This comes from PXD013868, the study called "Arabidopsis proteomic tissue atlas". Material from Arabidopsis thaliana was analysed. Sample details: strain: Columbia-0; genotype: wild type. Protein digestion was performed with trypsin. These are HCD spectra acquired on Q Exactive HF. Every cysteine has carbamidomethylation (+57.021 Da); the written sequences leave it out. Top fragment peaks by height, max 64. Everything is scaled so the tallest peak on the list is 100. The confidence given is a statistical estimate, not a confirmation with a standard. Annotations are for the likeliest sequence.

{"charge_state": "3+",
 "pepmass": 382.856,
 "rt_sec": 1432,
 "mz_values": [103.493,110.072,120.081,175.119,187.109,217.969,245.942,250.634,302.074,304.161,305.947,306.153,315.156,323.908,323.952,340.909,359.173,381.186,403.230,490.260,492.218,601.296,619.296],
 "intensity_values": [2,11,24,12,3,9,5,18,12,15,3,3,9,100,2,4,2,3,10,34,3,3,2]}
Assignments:
175.119: y1
304.161: y2
403.230: y3
490.260: y4
619.296: y5
381.186: b3
601.296: y5-H2O
110.072: Imm-H
120.081: Imm-F
Leading candidate: HKDFESVER (0.99)
Monoisotopic mass: 1145.5465 Da
Cleavages seen: 6 of 8
Measured neutral mass: 1145.546 Da
Residues whose order the peaks leave open: H1-D3